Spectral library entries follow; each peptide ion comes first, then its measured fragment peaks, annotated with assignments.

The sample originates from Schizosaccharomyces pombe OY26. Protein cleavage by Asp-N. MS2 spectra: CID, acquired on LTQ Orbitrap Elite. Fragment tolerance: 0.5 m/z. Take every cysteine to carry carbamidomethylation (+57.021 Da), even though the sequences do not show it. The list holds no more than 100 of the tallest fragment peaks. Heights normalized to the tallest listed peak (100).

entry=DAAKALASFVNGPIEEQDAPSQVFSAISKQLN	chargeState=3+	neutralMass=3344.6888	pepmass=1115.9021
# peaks
457.44 | 9
570.33 | 8 b(6)
589.38 | 34 y(5)
590.57 | 8 y(5)+i
641.36 | 12 b(7)
680.32 | 8
710.28 | 18
712.40 | 9
717.60 | 10
728.71 | 13
857.38 | 10
860.55 | 13 y(8)
861.47 | 11
862.84 | 10
865.78 | 8
867.55 | 8
875.50 | 10 b(9)
876.56 | 18
921.30 | 12
937.52 | 8
942.23 | 7
955.74 | 37 b(19)-H2O^2
956.54 | 17
957.72 | 10
965.22 | 19
969.64 | 10
974.54 | 36 b(10)
975.52 | 28
990.68 | 8
996.42 | 9
1001.60 | 20
1007.57 | 38 y(9)
1008.68 | 21 y(9)+i
1028.74 | 17
1034.33 | 13
1047.62 | 9
1048.54 | 13
1054.55 | 10
1060.82 | 9
1064.00 | 14
1066.50 | 19
1070.43 | 9
1071.71 | 33
1072.53 | 100
1088.56 | 22 b(11)
1089.63 | 8
1121.31 | 9
1129.81 | 14 y(21)^2
1145.50 | 9
1146.70 | 12
1161.49 | 13
1170.56 | 20 b(23)^2
1171.72 | 8
1173.80 | 8
1174.67 | 9
1178.57 | 15
1187.01 | 40 y(22)^2
1188.06 | 17
1227.78 | 9
1235.24 | 15
1236.44 | 28 y(23)^2
1237.42 | 11
1244.79 | 11
1286.67 | 12
1287.73 | 16
1288.84 | 9
1293.53 | 7
1304.96 | 8
1310.57 | 10
1314.07 | 14
1314.95 | 8
1323.55 | 17
1345.18 | 9
1353.47 | 17 y(25)^2
1354.62 | 22
1355.84 | 21
1356.79 | 24
1357.80 | 12
1359.92 | 10
1362.13 | 11
1370.90 | 24
1379.93 | 32
1380.89 | 16
1389.37 | 9
1401.75 | 14 y(13)-NH3
1418.87 | 47 y(13)
1420.00 | 40 y(13)+i
1421.02 | 9
1423.09 | 13
1472.79 | 9 y(14)-NH3
1485.84 | 8
1487.62 | 27
1489.87 | 10 y(14)
1492.04 | 9
1551.91 | 43
1613.90 | 8 b(16)
1614.93 | 8 b(16)+i
1928.08 | 12 b(19)
1929.12 | 19
1930.17 | 12
Confidence: almost certain, 99%

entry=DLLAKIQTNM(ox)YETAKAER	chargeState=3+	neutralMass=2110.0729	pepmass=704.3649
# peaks
201.19 | 10 a(2)
229.25 | 18 b(2)
342.14 | 14 b(3)
375.21 | 21 y(3)
376.22 | 11
413.37 | 13 b(4)
475.22 | 11
484.60 | 14
499.41 | 17 b(9)^2
500.31 | 11
503.31 | 23 y(4)
504.16 | 10 y(4)+i
544.64 | 10
545.74 | 20
557.99 | 17 y(9)^2
562.19 | 13
564.82 | 18
567.22 | 27
572.96 | 16 b(10)^2
574.48 | 20 y(5)
575.35 | 11
582.71 | 10
590.86 | 38 y(15)^3
592.97 | 12
593.73 | 10
606.15 | 10
607.26 | 37
609.38 | 10
614.59 | 16
622.58 | 16
623.96 | 10
628.63 | 31 y(16)^3
633.86 | 12
636.39 | 13
637.35 | 16
638.58 | 17
643.06 | 11
645.09 | 19
646.23 | 11
647.28 | 14
648.18 | 20
654.65 | 29 b(11)^2 or b(6)
655.62 | 21
659.21 | 11
660.20 | 15
660.96 | 12
661.82 | 13
665.33 | 35 y(11)^2
666.03 | 21
666.76 | 16
669.06 | 33
671.34 | 15
673.26 | 15
675.52 | 47 y(6)
676.59 | 21 y(6)+i
677.53 | 48
711.70 | 11
720.25 | 11
720.96 | 24
729.61 | 20 y(12)^2
731.57 | 15
747.77 | 29
754.24 | 56
758.25 | 13
768.50 | 13
771.62 | 25
777.53 | 12
782.46 | 18 b(7)
785.26 | 14
786.29 | 100 y(13)^2
787.74 | 16
796.76 | 15
798.02 | 11
799.92 | 10
804.42 | 61 y(7)
805.42 | 17 y(7)+i
814.01 | 18
818.21 | 51
821.56 | 32
835.89 | 12
841.84 | 25
847.33 | 11
850.13 | 61 y(14)^2
851.38 | 14
852.41 | 11
853.59 | 53
854.47 | 15
858.92 | 28
862.96 | 16
876.85 | 20
877.57 | 12
883.70 | 10 b(8)
885.44 | 32 y(15)^2
886.07 | 44
910.16 | 19
933.37 | 14
942.21 | 57 y(16)^2
967.45 | 26 y(8)
968.44 | 12 y(8)+i
969.39 | 16
Confidence: almost certain, 99%

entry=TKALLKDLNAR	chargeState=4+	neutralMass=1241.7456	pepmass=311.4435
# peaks
116.04 | 12
129.03 | 11
157.07 | 4
163.36 | 4
172.47 | 4
175.07 | 11 y(1)
176.17 | 3
180.61 | 4
184.81 | 26
193.01 | 3
193.69 | 90
197.04 | 5
198.98 | 5
201.07 | 3
207.68 | 9 b(4)^2
216.94 | 5
227.59 | 16
228.45 | 5
230.15 | 5 b(2)
237.20 | 6
241.59 | 11
242.30 | 5
246.13 | 65 y(2)
247.11 | 9
250.27 | 34
251.38 | 3
255.15 | 4
256.33 | 4
257.62 | 3
263.11 | 4
263.96 | 6
264.57 | 22 b(5)^2
266.12 | 3
267.03 | 4
270.13 | 4
271.64 | 26
272.99 | 2
275.12 | 4
277.21 | 11
279.07 | 4
279.99 | 17
281.19 | 14
282.17 | 3
283.14 | 5
285.13 | 7
285.91 | 70
318.32 | 8
327.37 | 10
329.20 | 6
333.33 | 44 b(9)^3
337.82 | 4
338.98 | 4
341.63 | 15
343.22 | 25 y(3)-NH3
344.03 | 11
350.33 | 65
351.57 | 5
352.99 | 2
357.20 | 4
358.77 | 49 y(6)^2
359.40 | 5
360.20 | 8 y(3)
361.20 | 2 y(3)+i
364.65 | 2
365.72 | 4
366.33 | 4
369.25 | 3
370.00 | 13
371.73 | 14
374.73 | 5
375.68 | 38
376.75 | 5
377.75 | 3
381.55 | 10 y(10)^3
384.47 | 2
385.87 | 30 b(7)^2
397.96 | 11
402.36 | 4
406.78 | 100
407.42 | 16
408.32 | 3
409.61 | 16
411.77 | 6
414.28 | 20 b(4)
415.37 | 45 y(7)^2
419.26 | 4
428.41 | 3
433.44 | 5
442.41 | 67 b(8)^2
450.81 | 5
454.30 | 3
463.43 | 5
471.29 | 6
490.84 | 4
499.26 | 8 b(9)^2
506.21 | 28
507.23 | 7
527.33 | 3 b(5)
571.28 | 7
755.52 | 3
Confidence: almost certain, 99%

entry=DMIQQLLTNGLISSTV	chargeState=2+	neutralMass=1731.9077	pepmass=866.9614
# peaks
357.20 | 9
360.10 | 12 b(3)
393.58 | 8
441.21 | 5
471.35 | 5
506.44 | 12
566.33 | 5
581.31 | 6
584.31 | 9
598.21 | 9 b(5)-H2O
599.15 | 5
600.17 | 6
614.24 | 7
615.55 | 7
616.23 | 15 b(5)
639.38 | 7
640.40 | 7
656.41 | 5
671.38 | 17
674.40 | 6
676.41 | 11 y(7)
686.52 | 5
691.29 | 6
697.56 | 11
711.27 | 6 b(6)-H2O
712.45 | 19
714.27 | 14
720.97 | 6
725.23 | 8
728.26 | 5
729.28 | 65 b(6)
730.36 | 16 b(6)+i
731.52 | 5
736.31 | 7
737.20 | 5
739.88 | 10
740.92 | 5
750.63 | 9
754.47 | 10
768.29 | 7
774.43 | 11
777.16 | 18
781.75 | 12
786.19 | 6
790.41 | 28 y(8)
791.32 | 15 y(8)+i
797.41 | 8
799.68 | 45
808.80 | 12
814.39 | 14 a(7)
815.52 | 6
820.73 | 6
822.42 | 7
824.42 | 12 b(7)-H2O
825.51 | 26
830.28 | 13
831.20 | 20
832.20 | 8
836.83 | 11
838.53 | 5
891.44 | 100 y(9)
892.47 | 23 y(9)+i
897.64 | 8
925.22 | 14
926.39 | 7
943.40 | 31 b(8)
944.55 | 8 b(8)+i
968.54 | 10
986.96 | 6
987.62 | 6
1004.56 | 55 y(10)
1005.51 | 19 y(10)+i
1006.88 | 9
1039.56 | 7 b(9)-H2O
1040.88 | 8
1042.56 | 5
1046.50 | 5
1054.21 | 6
1056.94 | 7
1057.77 | 20
1077.76 | 5
1094.30 | 11
1111.12 | 6
1114.44 | 15 b(10)
1117.66 | 10 y(11)
1118.79 | 5 y(11)+i
1210.67 | 11 b(11)-NH3
1227.58 | 17 b(11)
1228.57 | 5
1322.75 | 11 b(12)-H2O
1323.62 | 14 b(12)-NH3
1324.79 | 6 b(12)-NH3+i
1337.31 | 5
1340.71 | 50 b(12)
1341.90 | 38 b(12)+i
1373.70 | 6 y(13)
1374.82 | 9
1410.93 | 6
1427.85 | 12 b(13)
1428.91 | 5 b(13)+i
Confidence: almost certain, 99%

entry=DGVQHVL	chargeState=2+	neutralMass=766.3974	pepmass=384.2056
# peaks
128.96 | 3
132.01 | 11 y(1)
144.94 | 2
157.14 | 2
158.99 | 2
172.99 | 9 b(2)
187.06 | 2
201.08 | 2
209.08 | 6
226.09 | 25
227.01 | 9
231.17 | 5 y(2)
234.06 | 2
237.09 | 16
238.12 | 3
244.09 | 19 a(3)
245.07 | 3
248.25 | 2
249.00 | 3
254.06 | 13 b(3)-H2O
255.03 | 2
266.06 | 4
269.97 | 2
271.12 | 2
272.10 | 29 b(3)
273.09 | 4
295.74 | 7
298.23 | 22 y(5)^2
303.19 | 2
304.80 | 6
310.54 | 2
318.60 | 4
322.14 | 2
325.38 | 2
326.84 | 8
330.01 | 3
335.40 | 2
337.25 | 2
338.16 | 2
339.18 | 6
342.88 | 2
343.83 | 6
344.99 | 3
345.91 | 3
347.26 | 2
348.22 | 4
349.18 | 3
351.41 | 2
352.37 | 33
355.06 | 5
356.15 | 3
357.03 | 2
357.85 | 4
400.15 | 3 b(4)
402.93 | 5
403.89 | 2
409.80 | 4
410.81 | 3
413.37 | 5
415.95 | 3
419.81 | 3
422.20 | 3
425.70 | 2
429.38 | 2
433.75 | 2
434.97 | 6
436.38 | 2
440.91 | 2
447.16 | 2
448.10 | 2
451.47 | 2
452.20 | 7
453.26 | 4
461.95 | 2
466.65 | 3
467.92 | 5
468.61 | 5
472.26 | 2
473.20 | 2
474.34 | 3
475.30 | 2
475.92 | 2
478.29 | 15 y(4)-H2O
479.29 | 31 y(4)-NH3
480.26 | 6 y(4)-NH3+i
481.43 | 2
496.26 | 100 y(4)
497.23 | 20 y(4)+i
519.23 | 3 b(5)-H2O
537.17 | 4 b(5)
538.27 | 2 b(5)+i
595.34 | 12 y(5)
596.48 | 2 y(5)+i
601.26 | 2
618.30 | 17 b(6)-H2O
619.33 | 6
636.28 | 16 b(6)
637.30 | 4 b(6)+i
662.36 | 7
663.59 | 2
Confidence: almost certain, 99%